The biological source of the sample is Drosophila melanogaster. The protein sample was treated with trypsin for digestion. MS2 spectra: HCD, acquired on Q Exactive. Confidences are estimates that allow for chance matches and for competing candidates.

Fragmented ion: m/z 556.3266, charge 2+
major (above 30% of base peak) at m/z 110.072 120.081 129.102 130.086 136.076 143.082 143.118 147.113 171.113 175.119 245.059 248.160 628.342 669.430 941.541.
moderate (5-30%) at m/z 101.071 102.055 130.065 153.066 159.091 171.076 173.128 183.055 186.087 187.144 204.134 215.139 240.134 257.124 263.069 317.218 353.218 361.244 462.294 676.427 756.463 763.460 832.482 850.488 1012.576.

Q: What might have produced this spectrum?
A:
1. VAGGASPAALIGK, probability 99%

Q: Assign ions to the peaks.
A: 147.113 = y1, 204.134 = y2, 317.218 = y3, 669.430 = y7, 756.463 = y8, 941.541 = y11, 1012.576 = y12, 171.113 = b2, 129.102 = y1-H2O, 130.086 = y1-NH3, 143.118 = a2, 186.087 = int. AGG, 240.134 = int. PAA, 257.124 = int. AGGA, 353.218 = int. PAAL

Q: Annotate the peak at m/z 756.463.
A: The peak at m/z 756.463 comes from y8, that is, the last 8 residues (SPAALIGK), charge 1+.